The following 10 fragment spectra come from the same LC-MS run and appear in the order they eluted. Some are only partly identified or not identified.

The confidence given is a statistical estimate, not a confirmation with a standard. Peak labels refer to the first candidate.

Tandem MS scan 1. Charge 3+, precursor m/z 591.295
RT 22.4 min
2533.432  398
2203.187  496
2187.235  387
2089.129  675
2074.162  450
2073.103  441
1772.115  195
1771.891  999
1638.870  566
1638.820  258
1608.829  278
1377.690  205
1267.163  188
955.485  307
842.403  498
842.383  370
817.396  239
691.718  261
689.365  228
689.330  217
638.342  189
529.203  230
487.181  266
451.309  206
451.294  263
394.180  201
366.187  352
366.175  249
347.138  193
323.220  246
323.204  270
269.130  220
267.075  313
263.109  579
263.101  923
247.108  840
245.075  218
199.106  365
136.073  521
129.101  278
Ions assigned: 689.33 (y7), 817.40 (y8), 1608.83 (y16), 842.38 (b8), 955.49 (b9), 1638.82 (b16), 245.08 (y2-H2O), 1377.69 (b13-H2O), 689.37 (b13-H2O^2), 136.07 (imm Y)
Putative peptide: YGFCKGSVIQKALGGED
Confidence in the match: strong, 90%

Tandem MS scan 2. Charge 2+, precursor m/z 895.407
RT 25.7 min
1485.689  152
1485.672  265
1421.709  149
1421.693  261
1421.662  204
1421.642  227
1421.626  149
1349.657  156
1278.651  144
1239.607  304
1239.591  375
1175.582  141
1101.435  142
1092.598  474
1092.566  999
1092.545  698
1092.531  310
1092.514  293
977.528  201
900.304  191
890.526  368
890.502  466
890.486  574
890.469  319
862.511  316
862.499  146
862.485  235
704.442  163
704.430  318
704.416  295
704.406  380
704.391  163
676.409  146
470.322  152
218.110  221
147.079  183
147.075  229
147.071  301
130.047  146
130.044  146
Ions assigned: 147.08 (y1), 218.11 (y2), 900.30 (y8), 470.32 (b4), 704.41 (b6), 890.49 (b7), 977.53 (b8), 1092.55 (b9), 1239.59 (b10), 1485.67 (b12), 130.05 (y1-NH3), 1175.58 (b10-CH4SO), 1421.64 (b12-CH4SO), 676.41 (a6), 862.49 (a7)
Putative peptide: TLVRSFWSDM(ox)MDSAQ
Confidence in the match: strong, 90%
Other candidates: TLVRSFWSDMM(ox)DSAQ - very weak, 10%

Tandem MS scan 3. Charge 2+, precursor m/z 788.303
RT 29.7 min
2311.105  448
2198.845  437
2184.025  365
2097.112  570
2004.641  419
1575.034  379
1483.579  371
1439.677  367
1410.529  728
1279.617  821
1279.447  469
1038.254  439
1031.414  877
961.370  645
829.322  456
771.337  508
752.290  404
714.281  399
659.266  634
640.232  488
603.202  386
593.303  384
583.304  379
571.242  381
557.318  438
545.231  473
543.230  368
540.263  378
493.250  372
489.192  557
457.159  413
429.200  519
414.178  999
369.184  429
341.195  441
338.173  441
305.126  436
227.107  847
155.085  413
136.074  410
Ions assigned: 1031.41 (y12), 155.09 (b2), 414.18 (b5), 545.23 (b6), 659.27 (b8), 961.37 (b12), 1279.45 (b16), 1410.53 (b17), 829.32 (b10-H2O)
Putative peptide: PGMGAMGGMGGGM(ox)GGGMF
Confidence in the match: weak, 55%
Other candidates: PGMGAMGGM(ox)GGGMGGGMF - very weak, 25%; PGMGAMGGMGGGMGGGM(ox)F - very weak, 10%

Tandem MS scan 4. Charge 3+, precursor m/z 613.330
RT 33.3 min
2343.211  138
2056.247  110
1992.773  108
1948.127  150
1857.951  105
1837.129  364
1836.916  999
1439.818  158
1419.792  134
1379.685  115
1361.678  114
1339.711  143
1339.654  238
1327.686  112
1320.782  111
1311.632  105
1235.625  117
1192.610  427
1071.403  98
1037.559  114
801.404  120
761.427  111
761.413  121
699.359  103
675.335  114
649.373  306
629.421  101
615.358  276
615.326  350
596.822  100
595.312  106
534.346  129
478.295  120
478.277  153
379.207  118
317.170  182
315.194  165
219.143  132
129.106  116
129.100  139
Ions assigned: 315.19 (y3), 761.41 (y7), 1037.56 (y9), 379.21 (b4), 478.28 (b5), 615.33 (b6), 801.40 (b7), 1192.61 (b10), 1339.65 (b11), 129.10 (y1-H2O)
Putative peptide: HGIAVHWYLDFLAPAK
Confidence in the match: very strong, 99%

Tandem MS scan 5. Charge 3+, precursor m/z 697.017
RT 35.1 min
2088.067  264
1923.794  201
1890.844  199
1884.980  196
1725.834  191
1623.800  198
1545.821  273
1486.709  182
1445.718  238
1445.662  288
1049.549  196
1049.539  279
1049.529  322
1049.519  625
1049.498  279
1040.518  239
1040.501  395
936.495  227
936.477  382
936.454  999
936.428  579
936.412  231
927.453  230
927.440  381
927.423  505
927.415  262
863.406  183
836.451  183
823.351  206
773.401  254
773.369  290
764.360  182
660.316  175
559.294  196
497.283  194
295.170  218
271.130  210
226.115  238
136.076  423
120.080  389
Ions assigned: 764.36 (y7), 927.42 (y8), 1040.50 (y9), 1445.72 (y12), 497.28 (b5), 773.37 (b7), 936.45 (b8), 1049.53 (b9), 1884.98 (b16), 120.08 (imm F), 136.08 (imm Y)
Putative peptide: LPSQAFEYILYNKGIM(ox)GE
Confidence in the match: strong, 90%

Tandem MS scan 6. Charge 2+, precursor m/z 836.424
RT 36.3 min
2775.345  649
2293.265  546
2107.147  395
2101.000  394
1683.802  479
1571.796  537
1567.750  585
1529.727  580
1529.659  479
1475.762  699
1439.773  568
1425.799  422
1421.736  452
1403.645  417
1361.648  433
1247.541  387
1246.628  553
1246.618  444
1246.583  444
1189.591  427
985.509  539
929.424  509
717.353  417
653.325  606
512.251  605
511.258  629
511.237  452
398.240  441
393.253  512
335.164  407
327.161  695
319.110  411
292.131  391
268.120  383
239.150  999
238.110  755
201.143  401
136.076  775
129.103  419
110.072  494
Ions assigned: 512.25 (y4), 1189.59 (y11), 1246.62 (y12), 1475.76 (y15), 717.35 (b8), 110.07 (imm H), 136.08 (imm Y)
Putative peptide: VPSAAGYALMAGAHGLW
Confidence in the match: strong, 90%

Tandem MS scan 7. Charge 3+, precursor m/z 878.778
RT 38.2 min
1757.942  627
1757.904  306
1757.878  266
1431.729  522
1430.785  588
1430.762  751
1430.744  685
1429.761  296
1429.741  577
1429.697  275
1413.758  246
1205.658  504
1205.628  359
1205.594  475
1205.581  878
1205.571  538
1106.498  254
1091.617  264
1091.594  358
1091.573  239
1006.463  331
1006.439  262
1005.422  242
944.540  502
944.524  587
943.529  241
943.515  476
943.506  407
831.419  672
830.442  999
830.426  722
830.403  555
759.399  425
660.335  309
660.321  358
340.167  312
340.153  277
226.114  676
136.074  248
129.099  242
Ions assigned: 660.34 (y6), 759.40 (y7), 830.44 (y8), 943.52 (y9), 1429.74 (y13), 1005.42 (b9), 1205.57 (b11), 340.17 (internal PQN), 136.07 (imm Y), 1006.44 (b9 13C), 1430.74 (y13 13C), 1430.76 (y13 13C), 1431.73 (y13 13C2)
Putative peptide: VPKDYTGEDVTPQNFLAVLRGDAE
Confidence in the match: strong, 90%

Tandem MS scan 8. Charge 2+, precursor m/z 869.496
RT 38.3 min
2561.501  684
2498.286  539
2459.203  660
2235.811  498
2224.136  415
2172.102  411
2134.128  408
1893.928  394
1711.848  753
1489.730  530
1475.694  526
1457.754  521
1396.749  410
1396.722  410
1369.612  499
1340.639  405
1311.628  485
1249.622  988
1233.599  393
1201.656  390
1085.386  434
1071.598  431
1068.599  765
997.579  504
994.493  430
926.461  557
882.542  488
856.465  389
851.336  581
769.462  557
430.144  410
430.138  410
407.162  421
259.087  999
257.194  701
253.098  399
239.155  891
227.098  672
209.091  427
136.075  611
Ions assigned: 769.46 (y7), 882.54 (y8), 997.58 (y9), 856.47 (b8), 1068.60 (b10)
Putative peptide: LTLENVADLVRPSPLT
Confidence in the match: strong, 90%

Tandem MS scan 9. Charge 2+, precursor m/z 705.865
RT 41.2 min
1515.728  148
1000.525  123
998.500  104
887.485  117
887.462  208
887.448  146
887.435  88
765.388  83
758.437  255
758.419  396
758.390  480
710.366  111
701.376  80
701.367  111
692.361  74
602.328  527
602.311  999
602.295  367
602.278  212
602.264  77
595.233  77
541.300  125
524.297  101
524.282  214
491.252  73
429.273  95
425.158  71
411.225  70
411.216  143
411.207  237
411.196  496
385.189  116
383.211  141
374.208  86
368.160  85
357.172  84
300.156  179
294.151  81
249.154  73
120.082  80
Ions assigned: 374.21 (y3), 602.31 (y5), 701.38 (y6), 758.39 (y7), 887.44 (y8), 1000.53 (y9), 411.21 (b3), 524.28 (b4), 710.37 (b6), 692.36 (b6-H2O), 383.21 (a3), 300.16 (internal LEG), 385.19 (internal GVPM)
Putative peptide: (pyro)-QWLLEGVPMRQA
Confidence in the match: very strong, 99%

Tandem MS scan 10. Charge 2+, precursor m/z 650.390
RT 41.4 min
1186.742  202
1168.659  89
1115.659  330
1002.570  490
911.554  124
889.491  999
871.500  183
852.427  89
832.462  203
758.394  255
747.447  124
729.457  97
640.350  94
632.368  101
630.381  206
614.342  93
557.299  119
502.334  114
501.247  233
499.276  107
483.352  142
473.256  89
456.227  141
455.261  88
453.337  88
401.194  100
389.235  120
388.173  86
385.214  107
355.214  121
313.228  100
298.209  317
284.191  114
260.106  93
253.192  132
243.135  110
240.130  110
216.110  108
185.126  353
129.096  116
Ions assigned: 389.24 (y3), 502.33 (y4), 630.38 (y6), 729.46 (y7), 832.46 (y8), 889.49 (y9), 1002.57 (y10), 1115.66 (y11), 185.13 (b2), 298.21 (b3), 911.55 (b10), 1168.66 (b12), 243.14 (y2-H2O), 871.50 (y9-H2O), 260.11 (internal GCV), 313.23 (internal ALK)
Putative peptide: IALLGCVGALKEL
Confidence in the match: very strong, 99%

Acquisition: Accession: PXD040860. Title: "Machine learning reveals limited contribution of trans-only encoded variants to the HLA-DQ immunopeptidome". The sample comes from Homo sapiens. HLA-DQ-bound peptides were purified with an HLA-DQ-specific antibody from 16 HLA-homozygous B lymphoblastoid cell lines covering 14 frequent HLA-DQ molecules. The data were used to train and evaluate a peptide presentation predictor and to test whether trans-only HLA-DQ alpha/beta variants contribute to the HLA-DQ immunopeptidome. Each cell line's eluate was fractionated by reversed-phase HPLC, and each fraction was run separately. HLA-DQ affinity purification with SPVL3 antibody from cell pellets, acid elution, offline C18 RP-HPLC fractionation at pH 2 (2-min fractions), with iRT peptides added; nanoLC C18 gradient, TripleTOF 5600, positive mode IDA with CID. Sample conditions: run type: fraction series; strain: IHW09013; material: HLA-homozygous B lymphoblastoid cells; medium: RPMI with 15% fetal bovine serum and sodium pyruvate; extract: HLA-DQ-bound peptides (SPVL3 antibody affinity eluate); fraction: RP-HPLC fraction 26. The spectra come from peptides that were not subjected to protease digestion. The measurements were made on TripleTOF 5600.